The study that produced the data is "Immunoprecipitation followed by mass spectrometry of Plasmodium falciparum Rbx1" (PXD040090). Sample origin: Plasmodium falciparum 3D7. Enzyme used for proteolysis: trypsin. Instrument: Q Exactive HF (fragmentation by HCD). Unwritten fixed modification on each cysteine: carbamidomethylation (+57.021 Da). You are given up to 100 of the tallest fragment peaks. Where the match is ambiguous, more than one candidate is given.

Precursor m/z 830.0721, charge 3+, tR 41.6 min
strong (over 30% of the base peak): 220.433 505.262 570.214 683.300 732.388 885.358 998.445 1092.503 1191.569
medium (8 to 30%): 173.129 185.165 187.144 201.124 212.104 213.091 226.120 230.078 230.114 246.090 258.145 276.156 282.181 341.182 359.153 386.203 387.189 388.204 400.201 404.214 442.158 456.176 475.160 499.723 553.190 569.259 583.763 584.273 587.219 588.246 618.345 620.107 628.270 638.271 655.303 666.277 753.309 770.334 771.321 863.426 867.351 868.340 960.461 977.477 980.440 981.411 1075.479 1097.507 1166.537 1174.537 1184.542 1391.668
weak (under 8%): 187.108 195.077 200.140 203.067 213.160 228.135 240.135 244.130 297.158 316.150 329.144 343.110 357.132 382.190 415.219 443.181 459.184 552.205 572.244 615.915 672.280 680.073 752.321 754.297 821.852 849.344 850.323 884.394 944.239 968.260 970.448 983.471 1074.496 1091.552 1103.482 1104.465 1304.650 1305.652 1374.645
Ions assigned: 276.16 y2 +EK; 404.21 y3 +Q; 505.26 y4 +T; 618.35 y5 +I; 732.39 y6 +N; 863.43 y7 +M; 977.48 y8 +N; 1092.50 y9 +D; 1191.57 y10 +V; 1304.65 y11 +L; 1391.67 y12 +S; 212.10 b2 +NP; 442.16 b4 +DD; 570.21 b5 +Q; 683.30 b6 +I; 770.33 b7 +S; 885.36 b8 +D; 998.45 b9 +L; 1097.51 b10 +V; 1184.54 b11 +S; 258.15 y2-H2O; 386.20 y3-H2O; 387.19 y3-NH3; 244.13 y4-H2O²⁺; 1074.50 y9-H2O; 1075.48 y9-NH3; 1174.54 y10-NH3; 1374.65 y12-NH3; 195.08 b2-NH3; 552.21 b5-H2O; 553.19 b5-NH3; 666.28 b6-NH3; 752.32 b7-H2O; 753.31 b7-NH3; 867.35 b8-H2O; 868.34 b8-NH3; 980.44 b9-H2O; 981.41 b9-NH3; 1166.54 b11-H2O; 655.30 a6; 970.45 a9; 173.13 internal IS-CO; 185.17 internal LV-CO; 187.11 internal VS; 200.14 internal NI-CO; 201.12 internal IS; 203.07 internal SD; 213.16 internal LV; 228.14 internal NI; 230.08 internal DN; 230.11 internal TQ; 246.09 internal NM; 316.15 internal ISD; 329.14 internal VDN; 359.15 internal TQE; 415.22 internal SDLV; 456.18 internal PDDQ; 475.16 internal DNMN; 569.26 internal PDDQI; 1305.65 y11 iso1
Top candidate: NPDDQISDLVSLVDNMNITQEK [0.99]
Modifications: none; Chemical formula: C103H170N28O41S; Theoretical neutral mass: 2487.1799 Da; Mass error: +5.9 ppm; Matched intensity: 74%; Cleavages seen: 18 of 21; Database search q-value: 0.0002; Protein's organism: Plasmodium falciparum; Order taken from the database: N1-P2, E21-K22